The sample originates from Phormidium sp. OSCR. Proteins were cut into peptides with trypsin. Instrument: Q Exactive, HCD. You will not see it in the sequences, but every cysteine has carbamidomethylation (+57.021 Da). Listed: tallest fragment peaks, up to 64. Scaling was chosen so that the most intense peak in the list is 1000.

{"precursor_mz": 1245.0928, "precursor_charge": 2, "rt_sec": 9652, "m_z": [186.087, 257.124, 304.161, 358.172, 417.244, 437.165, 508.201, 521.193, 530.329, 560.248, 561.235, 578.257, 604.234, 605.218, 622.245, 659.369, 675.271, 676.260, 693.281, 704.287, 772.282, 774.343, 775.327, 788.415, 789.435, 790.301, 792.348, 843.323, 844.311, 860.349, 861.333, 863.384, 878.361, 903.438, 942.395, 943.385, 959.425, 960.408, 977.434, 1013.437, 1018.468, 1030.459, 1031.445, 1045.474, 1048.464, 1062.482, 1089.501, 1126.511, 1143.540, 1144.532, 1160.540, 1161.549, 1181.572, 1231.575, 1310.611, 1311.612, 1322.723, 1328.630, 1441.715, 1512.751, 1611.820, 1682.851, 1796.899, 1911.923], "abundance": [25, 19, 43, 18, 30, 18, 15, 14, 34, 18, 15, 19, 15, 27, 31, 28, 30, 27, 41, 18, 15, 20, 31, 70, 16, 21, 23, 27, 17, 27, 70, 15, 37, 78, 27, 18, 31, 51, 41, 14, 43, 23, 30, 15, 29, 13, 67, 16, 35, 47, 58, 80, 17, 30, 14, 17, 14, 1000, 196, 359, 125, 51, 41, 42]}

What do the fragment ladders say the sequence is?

The precursor ion (m/z 1245.0928, charge 2+) has a neutral mass of 2488.171 Da.

Here is the y series, read from the C-terminus and starting from water plus a proton (19.018):
y2 304.161: +285.143 = a gap consistent with E + R, or V + W
y3 417.244: +113.083 = L/I
y4 530.329: +113.085 = L/I
y5 659.369: +129.040 = E
y6 788.415: +129.046 = E
y7 903.438: +115.023 = D
y8 1018.468: +115.030 = D
y9 1089.501: +71.033 = A
y10 1160.540: +71.039 = A
y11 1231.575: +71.035 = A
y12 1328.630: +97.055 = P
y13 1441.715: +113.085 = L/I
y14 1512.751: +71.036 = A
y15 1611.820: +99.069 = V
y16 1682.851: +71.031 = A
y17 1796.899: +114.048 = N
y18 1911.923: +115.024 = D
How far from the last y ion to MH+? 577.26 = an open gap

Series: b; read from: N-terminus; start: a proton (1.007):
b2 186.087: +185.080 = a gap consistent with A + N, or G + Q
b3 257.124: +71.037 = A
b4 358.172: +101.048 = T
b6 578.257: +220.085 = a gap consistent with G + Y
b7 693.281: +115.024 = D
b9 878.361: +185.080 = a gap consistent with A + N, or G + Q
b10 977.434: +99.073 = V
b11 1048.464: +71.030 = A
b12 1161.549: +113.085 = L/I

Sequence with mass gaps: {185.080}AT{220.085}DNAVALPAAADDEELL{285.143}. Leu and Ile weigh the same, so both are written L.

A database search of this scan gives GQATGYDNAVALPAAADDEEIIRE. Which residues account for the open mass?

- GQ: calculated 185.080, observed 185.080
- GY: calculated 220.085, observed 220.085
- RE: calculated 285.144, observed 285.143
The peptide's calculated mass is 2488.172 Da.

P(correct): 99%
Labelled peaks: 1328.63 y12 | 1512.75 y14 | 1441.72 y13 | 1611.82 y15 | 1161.55 b12 | 903.44 y7 | 861.33 b9-NH3 | 788.42 y6 | 1089.50 y9 | 1160.54 y10 | 960.41 b10-NH3 | 1682.85 y16 | 1144.53 b12-NH3 | 304.16 y2 | 1018.47 y8 | 1911.92 y18 | 1796.90 y17 | 977.43 b10 | 693.28 b7 | 878.36 b9 | 1143.54 b12-H2O | 530.33 y4 | 959.43 b10-H2O | 417.24 y3 | 1231.58 y11 | 1031.45 b11-NH3 | 675.27 b7-H2O | 1048.46 b11 | 659.37 y5 | 676.26 b7-NH3 | 860.35 b9-H2O | 186.09 b2 | 1030.46 b11-H2O | 790.30 b8-NH3 | 578.26 b6 | 257.12 b3 | 358.17 b4 | 437.17 internal-TGYD | 560.25 b6-H2O | 1311.61 y12-H2O isotope | 561.24 b6-NH3 | 1310.61 y12-H2O